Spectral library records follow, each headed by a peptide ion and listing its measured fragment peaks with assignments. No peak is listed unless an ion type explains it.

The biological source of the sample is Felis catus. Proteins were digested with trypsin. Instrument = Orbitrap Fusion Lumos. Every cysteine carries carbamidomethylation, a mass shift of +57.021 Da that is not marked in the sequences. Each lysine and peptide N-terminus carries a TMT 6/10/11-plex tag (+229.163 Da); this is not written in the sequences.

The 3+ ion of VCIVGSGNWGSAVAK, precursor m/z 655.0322
(159.091,44.9) = imm(W);(230.170,100.0) = intact tag;(376.275,51.9) = y1;(447.312,92.1) = y2
(546.382,37.9) = y3;(602.351,15.1) = b3;(701.420,28.6) = b4;(704.449,20.6) = y5
(761.471,18.1) = y6;(902.499,17.9) = b7;(1016.536,45.9) = b8
Confidence in the match: almost certain

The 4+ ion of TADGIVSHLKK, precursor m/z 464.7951
(110.071,28.4) = imm(H);(197.102,4.0) = SH-CO internal;(225.097,8.1) = SH internal;(230.169,22.9) = intact tag
(251.149,3.6) = HL internal;(328.563,19.4) = y4+++;(331.217,3.3) = b1;(357.573,11.0) = y5+++
(367.269,36.6) = y2++;(376.275,30.6) = y1;(390.597,4.9) = y6+++;(402.254,6.0) = b2
(423.811,61.5) = y3++;(492.341,50.9) = y4++;(517.280,37.1) = b3;(526.851,7.8) = y5-H2O++
(535.856,96.8) = y5++;(574.302,100.0) = b4;(576.385,3.5) = y6-H2O++;(585.390,41.6) = y6++
(659.390,35.2) = a5;(687.385,72.9) = b5;(733.530,2.8) = y2;(786.453,12.0) = b6
(855.471,5.6) = b7-H2O;(873.485,9.1) = b7
Confidence in the match: almost certain

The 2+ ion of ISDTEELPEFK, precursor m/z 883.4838
(230.169,100.0) = intact tag;(315.258,17.8) = a1;(343.253,28.6) = b1;(376.275,47.9) = y1
(523.342,32.7) = y2;(545.311,49.8) = b3;(646.353,13.1) = b4;(749.437,88.5) = y4
(775.400,20.6) = b5;(862.513,16.0) = y5;(874.480,27.7) = parent-H2O++;(904.443,64.8) = b6
(989.531,19.8) = a7;(1017.527,52.5) = b7
Confidence in the match: almost certain

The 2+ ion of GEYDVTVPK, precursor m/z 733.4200
(136.075,6.5) = imm(Y);(230.170,76.1) = intact tag;(287.191,3.4) = b1;(376.276,45.1) = y1
(388.239,7.6) = a2;(416.235,14.4) = b2;(473.329,100.0) = y2;(572.397,9.1) = y3
(673.441,6.6) = y4;(694.325,57.8) = b4;(724.417,7.2) = parent-H2O++;(724.915,9.6) = parent-H2O++ 13C
(772.514,12.5) = y5;(793.394,17.6) = b5;(876.430,18.0) = b6-H2O;(887.547,3.7) = y6
(894.443,42.2) = b6;(965.518,9.2) = a7;(975.501,14.2) = b7-H2O;(993.512,34.1) = b7
(1050.601,4.6) = y7
Confidence in the match: almost certain